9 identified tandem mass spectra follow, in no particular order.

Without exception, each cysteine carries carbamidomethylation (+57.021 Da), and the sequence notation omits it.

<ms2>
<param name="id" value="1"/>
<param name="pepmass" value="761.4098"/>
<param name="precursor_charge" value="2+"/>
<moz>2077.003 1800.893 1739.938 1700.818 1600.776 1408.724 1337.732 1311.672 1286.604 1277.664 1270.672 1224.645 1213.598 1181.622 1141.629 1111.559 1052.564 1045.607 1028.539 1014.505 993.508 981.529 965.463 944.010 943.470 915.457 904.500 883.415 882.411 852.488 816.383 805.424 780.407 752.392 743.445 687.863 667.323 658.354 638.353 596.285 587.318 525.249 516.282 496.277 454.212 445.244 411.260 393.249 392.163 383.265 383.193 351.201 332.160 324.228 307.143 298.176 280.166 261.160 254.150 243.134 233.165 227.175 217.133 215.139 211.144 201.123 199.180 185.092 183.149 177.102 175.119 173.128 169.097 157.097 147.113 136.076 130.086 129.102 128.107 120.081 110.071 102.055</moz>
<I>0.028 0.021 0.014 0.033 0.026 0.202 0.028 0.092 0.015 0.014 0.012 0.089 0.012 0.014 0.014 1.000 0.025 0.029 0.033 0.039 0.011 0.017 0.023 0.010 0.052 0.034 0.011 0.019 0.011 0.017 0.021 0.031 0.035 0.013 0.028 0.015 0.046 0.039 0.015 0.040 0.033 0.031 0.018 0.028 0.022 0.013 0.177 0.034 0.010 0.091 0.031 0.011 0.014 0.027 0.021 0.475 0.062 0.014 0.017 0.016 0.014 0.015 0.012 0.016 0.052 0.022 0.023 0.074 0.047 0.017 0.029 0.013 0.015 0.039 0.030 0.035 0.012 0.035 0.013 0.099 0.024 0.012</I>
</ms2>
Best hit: SPLLPAYLAAAFCK (99%)
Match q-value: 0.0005
Peak assignments:
| m/z | ion |
|---|---|
| 147.113 | y1 |
| 307.143 | y2 |
| 454.212 | y3 |
| 525.249 | y4 |
| 596.285 | y5 |
| 667.323 | y6 |
| 780.407 | y7 |
| 943.470 | y8 |
| 1014.505 | y9 |
| 1111.559 | y10 |
| 1224.645 | y11 |
| 1337.732 | y12 |
| 185.092 | b2 |
| 298.176 | b3 |
| 411.260 | b4 |
| 129.102 | y1-18 |
| 130.086 | y1-17 |
| 280.166 | b3-18 |
| 393.249 | b4-18 |
| 157.097 | a2 |
| 383.265 | a4 |
| 169.097 | int(PA) |
| 183.149 | int(PL-28) |
| 199.180 | int(LL-28) |
| 211.144 | int(PL) |
| 227.175 | int(LL) |
| 324.228 | int(PLL) |
| 332.160 | int(PAY) |
| 445.244 | int(LPAY) |
| 516.282 | int(PAYLA) |
| 587.318 | int(PAYLAA) |
| 120.081 | imm(F) |
| 136.076 | imm(Y) |

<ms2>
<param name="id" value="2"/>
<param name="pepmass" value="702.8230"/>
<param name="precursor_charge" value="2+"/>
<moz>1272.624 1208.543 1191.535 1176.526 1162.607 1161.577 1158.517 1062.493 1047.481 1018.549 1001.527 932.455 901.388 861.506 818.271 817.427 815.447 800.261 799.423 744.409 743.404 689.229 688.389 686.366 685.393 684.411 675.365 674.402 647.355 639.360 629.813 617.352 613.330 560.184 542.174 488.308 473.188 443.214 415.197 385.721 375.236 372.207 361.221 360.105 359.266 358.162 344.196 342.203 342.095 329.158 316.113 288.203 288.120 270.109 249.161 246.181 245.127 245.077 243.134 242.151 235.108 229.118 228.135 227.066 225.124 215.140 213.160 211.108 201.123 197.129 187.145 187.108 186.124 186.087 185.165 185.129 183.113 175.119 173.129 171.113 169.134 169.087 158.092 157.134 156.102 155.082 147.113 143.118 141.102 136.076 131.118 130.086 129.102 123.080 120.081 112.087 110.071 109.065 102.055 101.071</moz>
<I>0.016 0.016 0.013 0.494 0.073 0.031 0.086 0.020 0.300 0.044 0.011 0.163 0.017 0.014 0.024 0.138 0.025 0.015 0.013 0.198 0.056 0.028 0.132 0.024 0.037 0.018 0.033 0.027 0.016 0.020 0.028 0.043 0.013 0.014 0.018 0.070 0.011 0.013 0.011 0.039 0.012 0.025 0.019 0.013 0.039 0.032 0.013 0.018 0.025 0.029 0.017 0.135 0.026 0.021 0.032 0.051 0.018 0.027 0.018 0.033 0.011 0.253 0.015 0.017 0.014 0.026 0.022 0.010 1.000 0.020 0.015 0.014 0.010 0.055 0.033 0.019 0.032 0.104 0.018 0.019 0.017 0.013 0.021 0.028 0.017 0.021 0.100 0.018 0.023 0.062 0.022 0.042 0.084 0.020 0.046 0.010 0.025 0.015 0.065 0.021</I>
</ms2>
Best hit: DIEDDEAEELVK (99%)
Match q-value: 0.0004
Peak assignments:
| m/z | ion |
|---|---|
| 147.113 | y1 |
| 246.181 | y2 |
| 359.266 | y3 |
| 488.308 | y4 |
| 617.352 | y5 |
| 688.389 | y6 |
| 817.427 | y7 |
| 932.455 | y8 |
| 1047.481 | y9 |
| 1176.526 | y10 |
| 229.118 | b2 |
| 358.162 | b3 |
| 473.188 | b4 |
| 129.102 | y1-18 |
| 130.086 | y1-17 |
| 799.423 | y7-18 |
| 1158.517 | y10-18 |
| 211.108 | b2-18 |
| 201.123 | a2 |
| 185.165 | int(LV-28) |
| 213.160 | int(LV) |
| 215.140 | int(IE-28) |
| 225.124 | int(IE-18) |
| 227.066 | int(ED-18) |
| 243.134 | int(IE) |
| 245.077 | int(ED) |
| 316.113 | int(DEA) |
| 342.095 | int(EDD-18) |
| 342.203 | int(ELV) |
| 360.105 | int(EDD) |
| 443.214 | int(AEEL) |
| 102.055 | imm(E) |

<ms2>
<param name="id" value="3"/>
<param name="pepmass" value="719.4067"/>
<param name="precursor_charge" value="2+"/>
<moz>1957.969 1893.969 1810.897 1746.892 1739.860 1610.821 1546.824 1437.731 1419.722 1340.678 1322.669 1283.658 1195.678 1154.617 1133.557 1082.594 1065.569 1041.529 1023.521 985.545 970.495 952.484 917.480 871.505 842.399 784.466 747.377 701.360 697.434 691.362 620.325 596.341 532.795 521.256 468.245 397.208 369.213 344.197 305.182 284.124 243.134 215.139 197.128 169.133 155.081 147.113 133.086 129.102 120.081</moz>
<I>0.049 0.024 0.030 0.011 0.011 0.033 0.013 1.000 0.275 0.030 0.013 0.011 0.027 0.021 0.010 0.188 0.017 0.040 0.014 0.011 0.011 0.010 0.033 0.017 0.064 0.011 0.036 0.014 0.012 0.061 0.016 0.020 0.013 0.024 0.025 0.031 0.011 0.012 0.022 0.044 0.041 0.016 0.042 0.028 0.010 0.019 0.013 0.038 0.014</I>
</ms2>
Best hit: ELLPNSSGPAAILR (90%)
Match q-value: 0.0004
Peak assignments:
| m/z | ion |
|---|---|
| 697.434 | y7 |
| 784.466 | y8 |
| 871.505 | y9 |
| 985.545 | y10 |
| 1082.594 | y11 |
| 1195.678 | y12 |
| 243.134 | b2 |
| 1065.569 | y11-17 |
| 532.795 | y11-18^2 |
| 215.139 | a2 |

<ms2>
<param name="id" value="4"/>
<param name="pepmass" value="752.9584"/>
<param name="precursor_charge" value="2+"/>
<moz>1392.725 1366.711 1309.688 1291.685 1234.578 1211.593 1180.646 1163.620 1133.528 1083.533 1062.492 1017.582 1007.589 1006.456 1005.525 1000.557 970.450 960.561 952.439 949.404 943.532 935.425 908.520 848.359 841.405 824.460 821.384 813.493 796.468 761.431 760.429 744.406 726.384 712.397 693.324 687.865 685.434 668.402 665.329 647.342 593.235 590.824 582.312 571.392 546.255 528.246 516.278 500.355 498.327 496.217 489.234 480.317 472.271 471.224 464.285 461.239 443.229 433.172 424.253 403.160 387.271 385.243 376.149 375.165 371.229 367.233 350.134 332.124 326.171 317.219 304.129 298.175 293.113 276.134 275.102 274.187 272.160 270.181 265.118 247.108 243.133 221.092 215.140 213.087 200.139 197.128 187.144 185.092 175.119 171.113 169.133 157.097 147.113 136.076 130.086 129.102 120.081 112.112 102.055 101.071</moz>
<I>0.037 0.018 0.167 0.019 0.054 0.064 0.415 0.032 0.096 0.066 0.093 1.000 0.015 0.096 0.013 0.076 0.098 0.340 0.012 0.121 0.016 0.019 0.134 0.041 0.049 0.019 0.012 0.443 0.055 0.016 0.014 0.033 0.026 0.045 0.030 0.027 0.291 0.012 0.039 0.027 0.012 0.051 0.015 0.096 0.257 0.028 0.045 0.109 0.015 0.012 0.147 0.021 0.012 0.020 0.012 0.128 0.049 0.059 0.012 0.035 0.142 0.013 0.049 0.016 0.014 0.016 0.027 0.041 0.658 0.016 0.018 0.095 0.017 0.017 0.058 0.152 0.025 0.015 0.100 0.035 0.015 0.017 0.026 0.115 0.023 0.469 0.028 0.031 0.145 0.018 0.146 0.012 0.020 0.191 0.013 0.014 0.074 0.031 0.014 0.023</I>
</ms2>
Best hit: TIGLLVPVPVPNASK (90%)
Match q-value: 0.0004
Peak assignments:
| m/z | ion |
|---|---|
| 147.113 | y1 |
| 516.278 | y5 |
| 712.397 | y7 |
| 908.520 | y9 |
| 1007.589 | y10 |
| 215.140 | b2 |
| 272.160 | b3 |
| 385.243 | b4 |
| 498.327 | b5 |
| 129.102 | y1-18 |
| 130.086 | y1-17 |
| 197.128 | b2-18 |
| 367.233 | b4-18 |
| 480.317 | b5-18 |
| 187.144 | a2 |

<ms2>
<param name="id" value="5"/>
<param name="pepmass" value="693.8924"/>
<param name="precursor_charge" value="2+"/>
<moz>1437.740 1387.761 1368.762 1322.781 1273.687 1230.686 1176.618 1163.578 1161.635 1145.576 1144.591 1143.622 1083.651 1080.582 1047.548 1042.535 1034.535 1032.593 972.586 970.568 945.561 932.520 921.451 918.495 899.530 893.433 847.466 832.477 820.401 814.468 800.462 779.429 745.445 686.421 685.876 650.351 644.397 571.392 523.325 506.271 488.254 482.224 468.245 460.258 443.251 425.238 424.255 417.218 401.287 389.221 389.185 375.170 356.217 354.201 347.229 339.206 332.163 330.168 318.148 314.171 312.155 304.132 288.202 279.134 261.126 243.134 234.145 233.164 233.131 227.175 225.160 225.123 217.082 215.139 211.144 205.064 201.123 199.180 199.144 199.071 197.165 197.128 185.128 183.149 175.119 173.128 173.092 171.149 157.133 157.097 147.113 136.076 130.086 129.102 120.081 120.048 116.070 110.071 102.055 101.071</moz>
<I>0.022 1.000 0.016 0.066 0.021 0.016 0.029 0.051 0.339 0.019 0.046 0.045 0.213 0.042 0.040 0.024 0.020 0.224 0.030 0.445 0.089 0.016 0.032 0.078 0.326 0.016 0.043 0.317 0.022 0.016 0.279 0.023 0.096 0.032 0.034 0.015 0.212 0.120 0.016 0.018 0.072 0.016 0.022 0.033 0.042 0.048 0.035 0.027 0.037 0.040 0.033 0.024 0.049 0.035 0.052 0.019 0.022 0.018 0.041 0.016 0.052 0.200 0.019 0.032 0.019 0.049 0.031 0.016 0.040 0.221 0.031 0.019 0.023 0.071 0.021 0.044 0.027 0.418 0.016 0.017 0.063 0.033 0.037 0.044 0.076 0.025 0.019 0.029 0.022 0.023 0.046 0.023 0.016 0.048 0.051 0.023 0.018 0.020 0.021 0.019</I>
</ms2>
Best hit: VGM[Oxidation]IAVNDGILLR (99%)
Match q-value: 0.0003
Peak assignments:
| m/z | ion |
|---|---|
| 175.119 | y1 |
| 288.202 | y2 |
| 401.287 | y3 |
| 571.392 | y5 |
| 686.421 | y6 |
| 800.462 | y7 |
| 899.530 | y8 |
| 970.568 | y9 |
| 1083.651 | y10 |
| 1230.686 | y11 |
| 157.097 | b2 |
| 304.132 | b3 |
| 417.218 | b4 |
| 488.254 | b5 |
| 424.255 | b5-64 |
| 523.325 | b6-64 |
| 129.102 | a2 |
| 389.221 | a4 |
| 460.258 | a5 |
| 318.148 | int(GM[Oxidation]I) |
| 332.163 | int(M[Oxidation]IA) |
| 389.185 | int(GM[Oxidation]IA) |

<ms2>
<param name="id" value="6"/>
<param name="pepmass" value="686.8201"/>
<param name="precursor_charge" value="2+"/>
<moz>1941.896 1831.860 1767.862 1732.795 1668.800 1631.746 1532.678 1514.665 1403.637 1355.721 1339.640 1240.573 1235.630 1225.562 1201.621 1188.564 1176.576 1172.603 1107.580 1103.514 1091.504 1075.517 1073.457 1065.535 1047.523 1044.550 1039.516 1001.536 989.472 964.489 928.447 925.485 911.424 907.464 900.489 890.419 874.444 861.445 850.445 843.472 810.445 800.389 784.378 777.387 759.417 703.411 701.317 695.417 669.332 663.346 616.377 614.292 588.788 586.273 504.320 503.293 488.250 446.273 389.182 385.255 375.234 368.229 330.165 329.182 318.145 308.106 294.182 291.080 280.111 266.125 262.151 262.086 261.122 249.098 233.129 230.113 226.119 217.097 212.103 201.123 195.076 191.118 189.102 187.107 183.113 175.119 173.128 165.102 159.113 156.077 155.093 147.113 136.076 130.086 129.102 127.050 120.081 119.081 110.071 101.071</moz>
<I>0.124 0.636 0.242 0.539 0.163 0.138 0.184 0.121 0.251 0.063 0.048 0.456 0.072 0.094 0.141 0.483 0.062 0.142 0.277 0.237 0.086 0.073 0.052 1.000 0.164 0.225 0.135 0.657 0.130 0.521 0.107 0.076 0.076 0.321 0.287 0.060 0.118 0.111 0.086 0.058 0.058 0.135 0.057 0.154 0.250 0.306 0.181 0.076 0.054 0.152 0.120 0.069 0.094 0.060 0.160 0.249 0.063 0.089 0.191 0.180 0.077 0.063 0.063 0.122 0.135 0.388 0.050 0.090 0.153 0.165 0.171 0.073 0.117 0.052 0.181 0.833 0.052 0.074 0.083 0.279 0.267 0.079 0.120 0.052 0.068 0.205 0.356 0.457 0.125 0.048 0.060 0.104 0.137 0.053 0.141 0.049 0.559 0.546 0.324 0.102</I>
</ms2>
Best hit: FCTGGM[Oxidation]SLGAISR (99%)
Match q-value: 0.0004
Peak assignments:
| m/z | ion |
|---|---|
| 175.119 | y1 |
| 262.151 | y2 |
| 375.234 | y3 |
| 446.273 | y4 |
| 503.293 | y5 |
| 616.377 | y6 |
| 703.411 | y7 |
| 850.445 | y8 |
| 907.464 | y9 |
| 964.489 | y10 |
| 1065.535 | y11 |
| 1225.562 | y12 |
| 308.106 | b2 |
| 843.472 | y9-64 |
| 900.489 | y10-64 |
| 1001.536 | y11-64 |
| 1047.523 | y11-18 |
| 280.111 | a2 |
| 262.086 | int(GGM[Oxidation]) |
| 329.182 | int(SLGA) |
| 120.081 | imm(F) |

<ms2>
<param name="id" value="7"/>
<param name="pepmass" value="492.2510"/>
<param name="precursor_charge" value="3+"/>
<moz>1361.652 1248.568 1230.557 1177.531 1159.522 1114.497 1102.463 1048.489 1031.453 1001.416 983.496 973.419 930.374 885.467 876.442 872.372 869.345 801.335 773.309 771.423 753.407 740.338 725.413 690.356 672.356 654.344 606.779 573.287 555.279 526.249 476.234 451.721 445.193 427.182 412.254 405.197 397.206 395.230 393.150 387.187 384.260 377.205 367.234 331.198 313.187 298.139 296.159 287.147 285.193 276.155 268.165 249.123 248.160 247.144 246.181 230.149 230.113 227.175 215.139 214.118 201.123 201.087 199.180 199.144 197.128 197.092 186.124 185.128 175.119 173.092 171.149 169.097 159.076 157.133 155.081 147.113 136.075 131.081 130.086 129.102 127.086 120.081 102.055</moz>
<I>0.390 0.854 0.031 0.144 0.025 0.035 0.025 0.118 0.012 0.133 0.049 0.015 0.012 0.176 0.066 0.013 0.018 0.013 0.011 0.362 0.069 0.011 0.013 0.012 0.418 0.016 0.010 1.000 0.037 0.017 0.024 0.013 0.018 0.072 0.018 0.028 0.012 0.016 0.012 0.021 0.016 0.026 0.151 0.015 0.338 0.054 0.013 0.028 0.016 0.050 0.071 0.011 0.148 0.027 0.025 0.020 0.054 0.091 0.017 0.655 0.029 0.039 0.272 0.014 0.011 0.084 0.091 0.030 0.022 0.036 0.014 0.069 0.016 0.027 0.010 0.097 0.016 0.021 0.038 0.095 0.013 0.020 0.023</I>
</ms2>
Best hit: ILAEGDDREVETK (99%)
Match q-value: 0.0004
Peak assignments:
| m/z | ion |
|---|---|
| 147.113 | y1 |
| 248.160 | y2 |
| 377.205 | y3 |
| 876.442 | y7 |
| 1048.489 | y9 |
| 1177.531 | y10 |
| 1248.568 | y11 |
| 1361.652 | y12 |
| 227.175 | b2 |
| 129.102 | y1-18 |
| 130.086 | y1-17 |
| 230.149 | y2-18 |
| 1031.453 | y9-17 |
| 1159.522 | y10-18 |
| 1230.557 | y11-18 |
| 199.180 | a2 |
| 102.055 | imm(E) |

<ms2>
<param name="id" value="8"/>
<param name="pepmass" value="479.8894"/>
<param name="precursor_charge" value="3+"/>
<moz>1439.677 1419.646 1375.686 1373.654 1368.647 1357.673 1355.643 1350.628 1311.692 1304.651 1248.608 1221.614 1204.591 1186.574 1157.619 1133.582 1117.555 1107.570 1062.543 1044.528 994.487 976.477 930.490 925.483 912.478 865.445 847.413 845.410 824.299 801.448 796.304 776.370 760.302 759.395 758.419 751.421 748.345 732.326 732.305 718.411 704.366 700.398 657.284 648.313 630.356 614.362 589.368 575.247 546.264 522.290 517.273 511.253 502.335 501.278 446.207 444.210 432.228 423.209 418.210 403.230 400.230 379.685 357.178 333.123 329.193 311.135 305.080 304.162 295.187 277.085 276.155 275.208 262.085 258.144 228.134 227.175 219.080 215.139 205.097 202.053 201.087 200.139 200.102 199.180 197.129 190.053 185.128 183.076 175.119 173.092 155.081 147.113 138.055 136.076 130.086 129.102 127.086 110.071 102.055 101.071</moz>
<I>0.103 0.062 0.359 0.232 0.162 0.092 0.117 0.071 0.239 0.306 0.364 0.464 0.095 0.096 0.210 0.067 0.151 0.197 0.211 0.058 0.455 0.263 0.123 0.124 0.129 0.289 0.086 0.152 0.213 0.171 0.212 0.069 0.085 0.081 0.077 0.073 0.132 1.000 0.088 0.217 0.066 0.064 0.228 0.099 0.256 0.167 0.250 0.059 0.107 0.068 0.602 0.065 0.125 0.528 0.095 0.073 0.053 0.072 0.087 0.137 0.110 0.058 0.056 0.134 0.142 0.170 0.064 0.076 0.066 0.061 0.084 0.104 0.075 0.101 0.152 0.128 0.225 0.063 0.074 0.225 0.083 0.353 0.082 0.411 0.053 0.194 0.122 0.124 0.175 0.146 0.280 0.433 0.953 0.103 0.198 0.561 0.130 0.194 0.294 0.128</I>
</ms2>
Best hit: [Acetyl]-M[Oxidation]DAHSSHLTAPGR (99%)
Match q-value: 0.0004
Peak assignments:
| m/z | ion |
|---|---|
| 175.119 | y1 |
| 329.193 | y3 |
| 400.230 | y4 |
| 501.278 | y5 |
| 614.362 | y6 |
| 751.421 | y7 |
| 925.483 | y9 |
| 1062.543 | y10 |
| 1133.582 | y11 |
| 1248.608 | y12 |
| 190.053 | b1 |
| 305.080 | b2 |
| 824.299 | b7 |
| 1044.528 | y10-18 |
| 760.302 | b7-64 |
| 277.085 | a2 |
| 796.304 | a7 |
| 110.071 | imm(H) |

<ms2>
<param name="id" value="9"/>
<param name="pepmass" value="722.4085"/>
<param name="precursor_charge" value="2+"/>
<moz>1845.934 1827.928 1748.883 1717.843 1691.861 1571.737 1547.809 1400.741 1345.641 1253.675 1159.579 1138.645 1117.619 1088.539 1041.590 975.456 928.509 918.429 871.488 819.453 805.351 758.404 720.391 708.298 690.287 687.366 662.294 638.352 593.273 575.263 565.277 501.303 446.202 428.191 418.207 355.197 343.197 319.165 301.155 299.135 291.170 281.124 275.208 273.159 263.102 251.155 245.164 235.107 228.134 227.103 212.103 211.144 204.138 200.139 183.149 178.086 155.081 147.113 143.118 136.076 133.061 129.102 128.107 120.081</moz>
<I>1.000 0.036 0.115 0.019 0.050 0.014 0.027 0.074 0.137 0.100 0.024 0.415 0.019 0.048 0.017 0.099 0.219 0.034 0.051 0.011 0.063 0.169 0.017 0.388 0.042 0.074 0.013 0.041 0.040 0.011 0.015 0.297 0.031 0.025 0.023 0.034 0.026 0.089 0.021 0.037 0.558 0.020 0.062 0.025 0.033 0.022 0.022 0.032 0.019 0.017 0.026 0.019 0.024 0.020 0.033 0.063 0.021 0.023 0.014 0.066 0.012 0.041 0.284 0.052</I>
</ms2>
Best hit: NLVNALVGTLTGSGK (90%)
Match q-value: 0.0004
Peak assignments:
| m/z | ion |
|---|---|
| 147.113 | y1 |
| 204.138 | y2 |
| 291.170 | y3 |
| 720.391 | y8 |
| 819.453 | y9 |
| 1117.619 | y12 |
| 228.134 | b2 |
| 129.102 | y1-18 |
| 273.159 | y3-18 |
| 200.139 | a2 |

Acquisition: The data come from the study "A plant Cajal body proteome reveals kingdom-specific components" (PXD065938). The specimen is from Nicotiana benthamiana. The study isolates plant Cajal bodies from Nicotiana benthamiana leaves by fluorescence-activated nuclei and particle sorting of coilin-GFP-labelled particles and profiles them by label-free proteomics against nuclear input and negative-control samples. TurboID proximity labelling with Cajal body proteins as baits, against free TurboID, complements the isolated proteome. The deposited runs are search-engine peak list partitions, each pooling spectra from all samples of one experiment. For digestion, trypsin was used. The software merged each recognised isotope cluster into one peak at charge 1.